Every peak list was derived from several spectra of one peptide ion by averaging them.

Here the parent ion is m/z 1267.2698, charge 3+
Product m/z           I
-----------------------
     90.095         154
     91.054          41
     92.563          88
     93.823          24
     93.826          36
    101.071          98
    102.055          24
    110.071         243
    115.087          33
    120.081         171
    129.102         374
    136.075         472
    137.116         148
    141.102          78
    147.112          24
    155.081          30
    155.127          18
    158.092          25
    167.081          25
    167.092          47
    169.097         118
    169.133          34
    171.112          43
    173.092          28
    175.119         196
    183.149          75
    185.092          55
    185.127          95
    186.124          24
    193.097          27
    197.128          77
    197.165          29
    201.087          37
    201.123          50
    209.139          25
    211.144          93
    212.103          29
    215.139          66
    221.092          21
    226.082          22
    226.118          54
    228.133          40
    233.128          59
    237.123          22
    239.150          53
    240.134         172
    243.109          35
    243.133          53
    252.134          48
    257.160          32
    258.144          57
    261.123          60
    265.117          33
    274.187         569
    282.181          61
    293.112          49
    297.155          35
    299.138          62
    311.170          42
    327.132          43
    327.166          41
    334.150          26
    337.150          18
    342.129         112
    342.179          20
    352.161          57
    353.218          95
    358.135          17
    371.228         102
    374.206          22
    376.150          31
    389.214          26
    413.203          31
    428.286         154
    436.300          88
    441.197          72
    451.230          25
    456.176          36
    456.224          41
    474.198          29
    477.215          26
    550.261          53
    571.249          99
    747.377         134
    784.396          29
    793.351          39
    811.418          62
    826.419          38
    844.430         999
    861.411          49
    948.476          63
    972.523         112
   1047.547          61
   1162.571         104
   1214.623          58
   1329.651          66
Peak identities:
101.07  imm Q
102.06  imm E
110.07  imm H
120.08  imm F
136.08  imm Y
158.09  y1-NH3
175.12  y1
183.15  IP-CO internal
211.14  IP internal
215.14  EI-CO internal
233.13  PY-CO internal
237.12  TY-CO internal
240.13  b2-H2O
243.11  NQ internal
243.13  EI internal
252.13  y4++
257.16  y2-NH3
258.14  b2
261.12  PY internal
265.12  TY internal
274.19  y2
293.11  YE internal
299.14  YY-CO internal
327.13  YY internal
342.13  PDE internal
342.18  PPF internal
352.16  HVD internal
353.22  b3-H2O
358.14  N[Deamidated]NQ internal
371.23  b3
374.21  PYL internal
376.15  DPY internal
389.21  y3
441.20  PDEV internal
451.23  VHVD internal
456.18  YYE internal
456.22  PPFN internal
474.20  PFND internal
477.22  PYLC internal
571.25  PPFND internal
747.38  y6
811.42  b7
826.42  y7-H2O
844.43  y7
861.41  b15-H2O++
948.48  b8
972.52  y8
1047.55  b9
1162.57  b10
1214.62  y10
1329.65  y11
Best match: KEIPDEVHVDPYLCTYYYEIN[Deamidated]NQKPPFNDVR
Estimated probability: 0.95
Close rivals: KEIPDEVHVDPYLCTYYYEINN[Deamidated]QKPPFNDVR (confidence 0.05)
Matched intensity: 67%
Bonds covered: 15 of 30
From protein: Periplasmic oligopeptide-binding protein OppA (oppA, P23843)
Protein's organism: Escherichia coli
Order not fixed by the main ion series: K1-E2, P4-V7, P11-I20, N22-Q23, P26-F27

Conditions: Source organism: Escherichia coli. The fragmentation method was HCD.